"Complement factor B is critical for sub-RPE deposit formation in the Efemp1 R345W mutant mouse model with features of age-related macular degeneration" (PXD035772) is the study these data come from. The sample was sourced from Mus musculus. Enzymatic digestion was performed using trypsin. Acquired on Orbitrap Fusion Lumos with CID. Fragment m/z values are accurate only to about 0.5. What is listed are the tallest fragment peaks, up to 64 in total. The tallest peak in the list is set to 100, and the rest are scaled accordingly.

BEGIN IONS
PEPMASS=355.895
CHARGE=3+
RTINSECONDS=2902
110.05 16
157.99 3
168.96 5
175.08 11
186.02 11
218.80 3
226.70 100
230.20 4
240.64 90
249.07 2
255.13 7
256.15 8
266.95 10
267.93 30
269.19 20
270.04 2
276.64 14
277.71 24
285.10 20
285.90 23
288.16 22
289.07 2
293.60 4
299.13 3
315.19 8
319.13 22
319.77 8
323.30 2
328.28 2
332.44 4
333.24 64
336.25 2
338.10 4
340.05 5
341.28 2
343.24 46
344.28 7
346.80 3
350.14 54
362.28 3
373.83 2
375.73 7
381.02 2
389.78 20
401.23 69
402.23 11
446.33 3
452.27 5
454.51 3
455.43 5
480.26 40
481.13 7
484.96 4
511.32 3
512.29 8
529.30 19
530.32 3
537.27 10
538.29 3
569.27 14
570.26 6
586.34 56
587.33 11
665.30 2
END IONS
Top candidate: [TMT6plex]-LHGQLLR
How sure: 99%
Modified residues: a TMT 6/10/11-plex tag on the N-terminus
Elemental formula: C45[13C]4H85N14[15N]O11
Calculated mass: 1064.6658 Da
Cleavages seen: 6 of 6
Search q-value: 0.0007
From protein: Golgi integral membrane protein 4 (Golim4, Q8BXA1)
Species: Mus musculus
Precursor neutral mass: 1064.663 Da
Order not shown by the fragments: none
Annotated peaks: 175.08 -> y1 +R, 288.16 -> y2 +L, 401.23 -> y3 +L, 529.30 -> y4 +Q, 586.34 -> y5 +G, 293.60 -> y5++, 362.28 -> y6++ +H, 343.24 -> b1 +[TMT6plex]-L, 480.26 -> b2 +H, 240.64 -> b2++, 537.27 -> b3 +G, 269.19 -> b3++, 665.30 -> b4 +Q, 333.24 -> b4++, 389.78 -> b5++ +L, 446.33 -> b6++ +L, 569.27 -> y5-NH3, 315.19 -> a1, 452.27 -> a2, 350.14 -> precursor-H2O+++, 110.05 -> immonium H, 402.23 -> y3 isotope, 481.13 -> b2 isotope, 530.32 -> y4 isotope, 538.29 -> b3 isotope, 570.26 -> y5-NH3 isotope, 587.33 -> y5 isotope